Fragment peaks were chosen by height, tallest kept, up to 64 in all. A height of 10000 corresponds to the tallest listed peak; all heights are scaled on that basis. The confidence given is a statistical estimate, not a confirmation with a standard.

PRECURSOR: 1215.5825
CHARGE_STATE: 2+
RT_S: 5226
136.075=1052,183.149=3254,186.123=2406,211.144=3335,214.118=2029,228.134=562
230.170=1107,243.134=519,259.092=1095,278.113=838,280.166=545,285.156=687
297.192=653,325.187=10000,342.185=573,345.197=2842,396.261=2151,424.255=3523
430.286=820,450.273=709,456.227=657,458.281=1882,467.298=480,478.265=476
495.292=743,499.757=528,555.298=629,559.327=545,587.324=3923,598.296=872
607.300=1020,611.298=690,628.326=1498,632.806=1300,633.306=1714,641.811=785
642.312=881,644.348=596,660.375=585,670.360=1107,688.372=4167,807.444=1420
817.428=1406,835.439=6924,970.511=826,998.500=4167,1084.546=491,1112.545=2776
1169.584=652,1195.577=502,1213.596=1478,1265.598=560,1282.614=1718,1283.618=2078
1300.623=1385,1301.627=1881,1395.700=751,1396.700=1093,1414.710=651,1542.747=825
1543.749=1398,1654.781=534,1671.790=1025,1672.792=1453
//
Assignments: y6+ (628.326); b1+ +(tmt)-D (345.197); b2+ +I (458.281); b3+ +E (587.324); b4+ +T (688.372); b5+ +F (835.439); b6+ +Y (998.500); b7+ +N (1112.545); b8+ +T (1213.596); b9+ +S (1300.623); b11+ +IE (1542.747); b12+ +E (1671.790); y6-NH3+ (611.298); b4-H2O+ (670.360); b5-H2O+ (817.428); b8-H2O+ (1195.577); b9-H2O+ (1282.614); b10-H2O+ (1395.700); b12-NH3+ (1654.781); a2+ (430.286); a3+ (559.327); a4+ (660.375); a5+ (807.444); a6+ (970.511); a7+ (1084.546); internal PL-CO (183.149); internal NV-CO (186.123); internal PL (211.144); internal NV (214.118); internal LN (228.134); internal IE (243.134); internal EE (259.092); internal YN (278.113); internal NVA (285.156); internal PLN (325.187); internal MPL (342.185); internal PLNV (424.255); internal MPLN (456.227); internal PLNVA (495.292); Y immonium (136.075); tag ion (230.170); b9-H2O+ iso1 (1283.618); b9+ iso1 (1301.627); b10-H2O+ iso1 (1396.700); b11+ iso1 (1543.749); b12+ iso1 (1672.792)
Match: (tmt)-DIETFYNTSIEEMPLNVAD, probability 99%
Calculated mass: 2429.1511 Da | Explained intensity: 85% | Order taken from the database: I10-E11, P14-D19

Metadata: The study's record names Homo sapiens and Mus musculus. The sample: method: TMT isobaric labelling, high pH reversed-phase fractionation, nanoLC-MS/MS DDA; fraction: fraction 10. Enzyme: trypsin. Precursor fragmentation: HCD.